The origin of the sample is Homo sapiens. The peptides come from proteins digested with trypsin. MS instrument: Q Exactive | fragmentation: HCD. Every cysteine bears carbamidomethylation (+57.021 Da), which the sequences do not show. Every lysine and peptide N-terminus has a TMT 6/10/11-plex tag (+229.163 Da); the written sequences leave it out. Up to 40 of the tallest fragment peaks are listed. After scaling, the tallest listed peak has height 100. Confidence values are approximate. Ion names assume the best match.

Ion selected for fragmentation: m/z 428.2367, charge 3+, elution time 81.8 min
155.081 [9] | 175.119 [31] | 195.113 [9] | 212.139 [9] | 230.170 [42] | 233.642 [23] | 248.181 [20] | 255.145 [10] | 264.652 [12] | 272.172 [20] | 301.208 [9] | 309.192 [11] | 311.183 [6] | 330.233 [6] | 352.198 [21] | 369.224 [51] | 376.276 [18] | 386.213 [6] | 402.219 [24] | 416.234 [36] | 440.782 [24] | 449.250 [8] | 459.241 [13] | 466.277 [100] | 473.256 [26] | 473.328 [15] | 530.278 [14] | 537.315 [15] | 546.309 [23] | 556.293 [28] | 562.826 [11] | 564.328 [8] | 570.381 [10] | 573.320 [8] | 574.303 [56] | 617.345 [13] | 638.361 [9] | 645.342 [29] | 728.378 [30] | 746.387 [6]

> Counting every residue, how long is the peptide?
11 amino acid residues.

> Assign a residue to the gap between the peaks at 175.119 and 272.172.
Gap of 97.053 observed, consistent with residue mass 97.053 for proline (P).

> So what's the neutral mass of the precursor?
1281.688 Da. Working: subtract the proton mass 1.00728 from the m/z, then multiply by 3.

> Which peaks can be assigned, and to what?
m/z 466.277: y4
m/z 574.303: b4
m/z 369.224: y3
m/z 230.170: tag ion
m/z 416.234: b2
m/z 175.119: y1
m/z 728.378: b6-H2O
m/z 645.342: b5
m/z 556.293: b4-H2O
m/z 473.256: b3
m/z 546.309: a4
m/z 233.642: y4++
m/z 352.198: y3-NH3
m/z 272.172: y2
m/z 537.315: y5
m/z 617.345: a5
m/z 255.145: y2-NH3
m/z 301.208: b1
m/z 195.113: internal-PP
m/z 638.361: y6
m/z 449.250: y4-NH3
m/z 746.387: b6

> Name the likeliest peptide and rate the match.
ADGTATAPPPR
Estimated confidence: 0.99

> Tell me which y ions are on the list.
y1, y2, y3, y4, y5 and y6.

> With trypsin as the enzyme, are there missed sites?
Zero missed sites.

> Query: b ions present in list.
b1, b2, b3, b4, b5 and b6.